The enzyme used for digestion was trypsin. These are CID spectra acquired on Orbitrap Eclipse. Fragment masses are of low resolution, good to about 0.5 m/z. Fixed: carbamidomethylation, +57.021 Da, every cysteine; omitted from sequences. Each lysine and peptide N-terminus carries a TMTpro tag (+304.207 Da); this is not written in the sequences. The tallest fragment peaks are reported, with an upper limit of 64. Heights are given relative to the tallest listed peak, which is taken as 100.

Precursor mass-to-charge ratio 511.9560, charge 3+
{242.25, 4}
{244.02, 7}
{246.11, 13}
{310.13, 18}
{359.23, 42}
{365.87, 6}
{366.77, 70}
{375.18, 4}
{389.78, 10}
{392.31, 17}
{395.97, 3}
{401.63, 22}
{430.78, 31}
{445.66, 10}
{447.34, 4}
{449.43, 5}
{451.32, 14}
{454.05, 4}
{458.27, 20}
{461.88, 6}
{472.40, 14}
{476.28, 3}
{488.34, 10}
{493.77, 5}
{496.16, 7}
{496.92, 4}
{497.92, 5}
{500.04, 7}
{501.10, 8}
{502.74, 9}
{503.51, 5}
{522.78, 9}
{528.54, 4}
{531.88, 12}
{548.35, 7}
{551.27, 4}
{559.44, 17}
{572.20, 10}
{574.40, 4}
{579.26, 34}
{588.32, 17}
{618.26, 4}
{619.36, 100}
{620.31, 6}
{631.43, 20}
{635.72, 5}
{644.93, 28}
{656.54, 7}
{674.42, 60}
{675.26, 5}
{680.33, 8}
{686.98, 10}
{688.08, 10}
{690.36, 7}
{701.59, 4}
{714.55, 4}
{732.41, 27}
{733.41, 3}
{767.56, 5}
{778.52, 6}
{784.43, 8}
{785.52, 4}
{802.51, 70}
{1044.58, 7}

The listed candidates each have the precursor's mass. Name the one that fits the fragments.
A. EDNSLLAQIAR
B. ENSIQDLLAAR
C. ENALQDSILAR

C, ENALQDSILAR.

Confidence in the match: near certain
Interpreted peaks: 246.11 is y2+, 359.23 is y3+, 366.77 is b4++, 401.63 is y7++, 430.78 is b5++, 458.27 is y8++, 472.40 is y4+, 488.34 is b6++, 493.77 is y9++, 522.78 is b7-H2O++, 531.88 is b7++, 548.35 is b2+, 559.44 is y5+, 579.26 is b8-H2O++, 588.32 is b8++, 619.36 is b3+, 620.31 is b3+ isotope, 644.93 is b9++, 674.42 is y6+, 675.26 is y6+ isotope, 732.41 is b4+, 733.41 is b4+ isotope, 784.43 is y7-H2O+, 785.52 is y7-H2O+ isotope, 802.51 is y7+, 1044.58 is b7-H2O+